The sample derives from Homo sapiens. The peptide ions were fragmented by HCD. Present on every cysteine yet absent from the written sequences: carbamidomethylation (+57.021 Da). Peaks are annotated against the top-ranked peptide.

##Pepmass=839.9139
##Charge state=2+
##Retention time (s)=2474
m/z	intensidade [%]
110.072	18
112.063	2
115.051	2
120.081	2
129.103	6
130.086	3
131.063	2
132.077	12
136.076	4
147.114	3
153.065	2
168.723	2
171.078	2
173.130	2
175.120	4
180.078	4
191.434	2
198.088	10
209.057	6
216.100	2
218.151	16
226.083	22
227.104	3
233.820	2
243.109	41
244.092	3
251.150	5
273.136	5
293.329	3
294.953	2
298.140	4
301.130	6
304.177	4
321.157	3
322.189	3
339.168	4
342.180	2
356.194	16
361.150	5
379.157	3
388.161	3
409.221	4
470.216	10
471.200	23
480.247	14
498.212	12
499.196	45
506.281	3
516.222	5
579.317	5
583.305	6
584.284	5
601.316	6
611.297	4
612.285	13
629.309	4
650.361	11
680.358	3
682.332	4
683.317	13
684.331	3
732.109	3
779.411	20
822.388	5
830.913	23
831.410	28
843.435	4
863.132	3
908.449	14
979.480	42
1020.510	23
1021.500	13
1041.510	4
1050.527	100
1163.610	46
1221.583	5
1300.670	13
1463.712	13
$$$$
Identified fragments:
110.072	imm. H
120.081	imm. F
136.076	imm. Y
175.120	y1
198.088	b2-H2O
216.100	b2
251.150	int HL
273.136	int YH-CO
301.130	int YH
304.177	y2-H2O
322.189	y2
361.150	b3-H2O
379.157	b3
388.161	int SYH
409.221	y3
498.212	b4-H2O
499.196	b4-NH3
516.222	b4
611.297	b5-H2O
612.285	b5-NH3
629.309	b5
650.361	y5
682.332	b6-H2O
683.317	b6-NH3
779.411	y6
830.913	precursor-H2O^2
831.410	precursor-NH3^2
908.449	y7
979.480	y8
1050.527	y9
1163.610	y10
1300.670	y11
Proposed sequence: QSYHLAAEEQLSFR
Reliability: 99%
Modified residues: none | Formula: C74H111N21O24 | Theoretical neutral mass: 1677.8111 Da | Explained intensity: 60% | Measured neutral mass: 1677.813 Da | Residues whose order the peaks leave open: Q1-S2, Q10-L11